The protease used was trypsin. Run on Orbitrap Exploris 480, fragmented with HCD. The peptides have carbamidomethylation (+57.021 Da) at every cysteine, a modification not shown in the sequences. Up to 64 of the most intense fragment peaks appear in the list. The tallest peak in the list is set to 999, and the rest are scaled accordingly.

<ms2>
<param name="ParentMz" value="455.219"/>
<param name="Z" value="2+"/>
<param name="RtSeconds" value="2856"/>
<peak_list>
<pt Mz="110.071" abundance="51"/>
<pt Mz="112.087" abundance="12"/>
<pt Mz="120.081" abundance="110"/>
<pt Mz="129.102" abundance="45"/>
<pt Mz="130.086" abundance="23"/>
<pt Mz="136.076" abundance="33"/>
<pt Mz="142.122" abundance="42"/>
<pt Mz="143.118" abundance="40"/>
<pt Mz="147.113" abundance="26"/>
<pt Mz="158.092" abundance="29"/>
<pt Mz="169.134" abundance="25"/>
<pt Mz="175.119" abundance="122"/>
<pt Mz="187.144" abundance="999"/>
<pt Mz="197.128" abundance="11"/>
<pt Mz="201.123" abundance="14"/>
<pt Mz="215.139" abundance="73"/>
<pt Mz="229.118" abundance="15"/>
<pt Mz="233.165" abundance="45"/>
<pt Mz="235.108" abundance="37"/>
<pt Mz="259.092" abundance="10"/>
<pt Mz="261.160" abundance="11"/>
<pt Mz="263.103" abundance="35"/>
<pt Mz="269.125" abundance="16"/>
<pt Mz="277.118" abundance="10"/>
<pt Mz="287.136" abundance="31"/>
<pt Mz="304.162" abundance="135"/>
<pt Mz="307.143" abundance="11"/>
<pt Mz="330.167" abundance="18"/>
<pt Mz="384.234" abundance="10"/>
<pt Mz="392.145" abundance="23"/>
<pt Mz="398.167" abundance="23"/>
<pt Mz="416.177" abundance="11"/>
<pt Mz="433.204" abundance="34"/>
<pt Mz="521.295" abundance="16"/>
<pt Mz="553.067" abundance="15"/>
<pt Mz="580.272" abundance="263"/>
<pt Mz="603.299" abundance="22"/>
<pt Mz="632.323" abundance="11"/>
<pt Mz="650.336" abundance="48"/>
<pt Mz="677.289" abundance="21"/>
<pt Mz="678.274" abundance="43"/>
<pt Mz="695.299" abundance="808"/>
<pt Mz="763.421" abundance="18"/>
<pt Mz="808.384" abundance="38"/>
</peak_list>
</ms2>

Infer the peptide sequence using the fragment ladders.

The precursor has m/z 455.219 and charge 2+, which gives a neutral mass of 908.423 Da.

y-ion series, C-terminus onward, starting at 19.018 (water plus a proton):
y1 175.119: +156.101 = R
y2 304.162: +129.043 = E
y3 433.204: +129.042 = E
y4 580.272: +147.068 = F
y5 695.299: +115.027 = D
y6 808.384: +113.085 = L/I
Gap between the last y ion and the whole peptide (MH+): 101.05 = T

b-ion series, N-terminus onward, starting at 1.007 (a proton):
b2 215.139: +214.132 = maybe L/I + T; order not shown
b3 330.167: +115.028 = D

Answer: the peptide is TIDFEER, with calculated mass 908.424 Da. Telling L from I takes more than these masses.

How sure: high
Interpreted peaks: 175.119 -> y1, 304.162 -> y2, 433.204 -> y3, 580.272 -> y4, 695.299 -> y5, 808.384 -> y6, 215.139 -> b2, 330.167 -> b3, 158.092 -> y1-NH3, 287.136 -> y2-NH3, 416.177 -> y3-NH3, 677.289 -> y5-H2O, 678.274 -> y5-NH3, 197.128 -> b2-H2O, 187.144 -> a2, 201.123 -> internal-ID-CO, 229.118 -> internal-ID, 235.108 -> internal-DF-CO, 259.092 -> internal-EE, 263.103 -> internal-DF, 277.118 -> internal-FE, 392.145 -> internal-DFE, 112.087 -> imm(R-NH3), 120.081 -> imm(F)